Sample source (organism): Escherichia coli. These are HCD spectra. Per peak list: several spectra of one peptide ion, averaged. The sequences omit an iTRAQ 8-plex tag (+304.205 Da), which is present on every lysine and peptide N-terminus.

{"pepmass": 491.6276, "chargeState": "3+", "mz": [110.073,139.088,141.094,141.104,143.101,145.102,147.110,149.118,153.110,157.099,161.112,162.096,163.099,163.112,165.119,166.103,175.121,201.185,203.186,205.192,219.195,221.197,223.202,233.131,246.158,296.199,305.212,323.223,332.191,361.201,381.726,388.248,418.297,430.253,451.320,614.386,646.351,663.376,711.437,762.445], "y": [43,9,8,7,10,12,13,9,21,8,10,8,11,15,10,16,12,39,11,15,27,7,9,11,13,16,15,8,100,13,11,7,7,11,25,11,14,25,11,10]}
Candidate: RSDVPYK
Reliability: very likely, 95%
Formula: C52[13C]14H109N17[15N]2O18
Intensity explained: 37%
Protein's organism: Escherichia coli
What each peak is: {"tag ion": 305.21, "b3(2+)": 332.19, "b4(2+)": 381.73, "b5(2+)": 430.25, "y1": 451.32, "y2": 614.39, "b3-NH3": 646.35, "b3": 663.38, "y3": 711.44, "b4": 762.45}